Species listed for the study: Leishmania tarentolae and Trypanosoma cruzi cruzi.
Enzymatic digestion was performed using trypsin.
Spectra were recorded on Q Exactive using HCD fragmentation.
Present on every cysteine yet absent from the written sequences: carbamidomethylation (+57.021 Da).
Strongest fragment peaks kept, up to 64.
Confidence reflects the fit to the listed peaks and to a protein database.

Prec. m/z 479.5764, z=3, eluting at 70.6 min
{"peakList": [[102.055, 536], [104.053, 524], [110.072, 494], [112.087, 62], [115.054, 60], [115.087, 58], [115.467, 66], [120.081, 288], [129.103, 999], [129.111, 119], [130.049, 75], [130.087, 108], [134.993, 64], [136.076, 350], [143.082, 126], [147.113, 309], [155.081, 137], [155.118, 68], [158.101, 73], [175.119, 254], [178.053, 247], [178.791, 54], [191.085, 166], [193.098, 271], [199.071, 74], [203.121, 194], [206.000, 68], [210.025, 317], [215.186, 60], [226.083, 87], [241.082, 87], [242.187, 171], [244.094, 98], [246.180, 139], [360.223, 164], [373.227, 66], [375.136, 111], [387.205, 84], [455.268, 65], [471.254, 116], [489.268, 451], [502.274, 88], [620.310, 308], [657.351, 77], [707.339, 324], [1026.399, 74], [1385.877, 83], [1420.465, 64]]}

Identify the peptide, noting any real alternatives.
* LKMVEESMENVK (0.99)

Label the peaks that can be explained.
imm E 102.055 | imm M 104.053 | y1-H2O 129.103 | y1-NH3 130.087 | y1 147.113 | b2 242.187 | y2 246.180 | y3 360.223 | b3 373.227 | MEN internal 375.136 | b4-NH3 455.268 | y4-H2O 471.254 | y4 489.268 | y5 620.310 | y6 707.339